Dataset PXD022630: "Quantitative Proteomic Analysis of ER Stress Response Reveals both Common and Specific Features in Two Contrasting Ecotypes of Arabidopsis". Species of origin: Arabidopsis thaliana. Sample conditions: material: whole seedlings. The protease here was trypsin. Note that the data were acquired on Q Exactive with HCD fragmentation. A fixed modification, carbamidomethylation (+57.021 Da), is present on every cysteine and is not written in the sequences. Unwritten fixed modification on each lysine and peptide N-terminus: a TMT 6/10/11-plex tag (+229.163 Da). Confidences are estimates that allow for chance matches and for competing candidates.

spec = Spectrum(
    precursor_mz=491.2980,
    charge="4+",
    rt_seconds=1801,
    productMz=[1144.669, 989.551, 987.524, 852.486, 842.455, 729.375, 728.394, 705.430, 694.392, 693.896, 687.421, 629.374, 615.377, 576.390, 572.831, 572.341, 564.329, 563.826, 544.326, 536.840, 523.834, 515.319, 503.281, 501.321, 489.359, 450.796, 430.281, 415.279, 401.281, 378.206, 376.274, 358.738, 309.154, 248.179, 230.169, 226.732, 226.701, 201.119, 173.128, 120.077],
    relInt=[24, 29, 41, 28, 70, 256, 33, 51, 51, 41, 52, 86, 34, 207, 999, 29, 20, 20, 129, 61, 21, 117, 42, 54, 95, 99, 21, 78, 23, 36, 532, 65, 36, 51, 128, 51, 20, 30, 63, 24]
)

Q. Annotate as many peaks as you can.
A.
ion	m/z
int. SL-CO	173.128
int. SL	201.119
intact tag	230.169
b2++	358.738
y1+	376.274
b3++	415.279
b4++	450.796
y2+	489.359
b5++	515.319
b6-H2O++	563.826
b6-H2O++ 13C	564.329
b6++	572.831
y3+	576.390
b7++	629.374
y4-H2O+	687.421
b8++	693.896
b8++ 13C	694.392
y4+	705.430

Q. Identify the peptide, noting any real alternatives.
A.
1. KELAEDIESLK - almost certain, 99%

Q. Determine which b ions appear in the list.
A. b2, b3, b4, b5, b6, b7 and b8.

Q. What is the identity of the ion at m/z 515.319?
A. The peak at m/z 515.319 comes from b5++, that is, the first 5 residues (KELAE), charge 2+.

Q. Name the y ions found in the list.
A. y1, y2, y3 and y4.

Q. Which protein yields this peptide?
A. Protein CURVATURE THYLAKOID 1A, chloroplastic (CURT1A, O04616), residues 147 to 157; it is shared, with other genes numbering 1.